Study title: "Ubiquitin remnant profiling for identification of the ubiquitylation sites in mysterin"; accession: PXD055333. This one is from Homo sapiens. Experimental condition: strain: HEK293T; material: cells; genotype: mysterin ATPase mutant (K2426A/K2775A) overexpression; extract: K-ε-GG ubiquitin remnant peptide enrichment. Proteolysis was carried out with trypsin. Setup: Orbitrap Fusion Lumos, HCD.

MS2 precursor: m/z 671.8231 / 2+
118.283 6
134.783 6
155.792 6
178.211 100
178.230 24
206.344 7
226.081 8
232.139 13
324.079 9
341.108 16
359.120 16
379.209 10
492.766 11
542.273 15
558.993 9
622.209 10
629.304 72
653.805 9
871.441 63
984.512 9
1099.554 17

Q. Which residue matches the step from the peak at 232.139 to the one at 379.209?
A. Difference 147.070, in line with phenylalanine (F) (residue mass 147.068).

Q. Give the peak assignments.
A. 629.304: y(5), 871.441: y(6), 1099.554: y(8), 341.108: b(3)-H2O, 359.120: b(3), 542.273: y(4), 232.139: y(2), 492.766: y(7)++, 379.209: y(3), 226.081: b(2)-H2O

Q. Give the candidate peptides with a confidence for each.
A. ENDIK[GG]SYFGR, 0.99

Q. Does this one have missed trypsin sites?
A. Missed cleavages: none.

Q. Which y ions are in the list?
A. y2, y3, y4, y5, y6, y7 and y8.

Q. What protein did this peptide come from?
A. Flap endonuclease 1 (FEN1, P39748), residues 20 to 29.

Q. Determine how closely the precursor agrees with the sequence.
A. +0.2 ppm, based on a calculated m/z of 671.8229.